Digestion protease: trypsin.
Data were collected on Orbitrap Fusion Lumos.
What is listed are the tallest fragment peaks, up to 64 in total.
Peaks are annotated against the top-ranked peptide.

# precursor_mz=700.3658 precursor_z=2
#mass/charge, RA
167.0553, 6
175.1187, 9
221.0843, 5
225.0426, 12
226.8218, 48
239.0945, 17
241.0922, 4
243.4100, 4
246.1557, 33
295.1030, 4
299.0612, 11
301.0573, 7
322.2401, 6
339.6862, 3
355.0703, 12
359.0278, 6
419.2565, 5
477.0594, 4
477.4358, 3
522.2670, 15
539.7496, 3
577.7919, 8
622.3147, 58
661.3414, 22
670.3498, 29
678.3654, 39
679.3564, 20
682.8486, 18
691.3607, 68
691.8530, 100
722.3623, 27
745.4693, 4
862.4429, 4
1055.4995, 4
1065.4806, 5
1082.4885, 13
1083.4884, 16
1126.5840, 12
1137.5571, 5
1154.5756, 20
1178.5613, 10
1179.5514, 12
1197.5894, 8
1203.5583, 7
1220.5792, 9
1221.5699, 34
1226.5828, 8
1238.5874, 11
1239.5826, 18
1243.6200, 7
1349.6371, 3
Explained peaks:
- y(1), 175.1187
- y(2), 246.1557
- y(4), 522.2670
- y(5), 678.3654
- y(5)++, 339.6862
- b(1), 419.2565
- b(4), 722.3623
- b(7), 1154.5756
- b(7)++, 577.7919
- y(5)-NH3, 661.3414
- b(7)-NH3, 1137.5571
- a(7), 1126.5840
- parent-H2O++, 691.3607
- parent-NH3++, 691.8530
Putative IDs: {"(+304.21)-NTSDRFEAR": 0.95}
Mods: a TMTpro tag on the N-terminus; Error: -0.4 ppm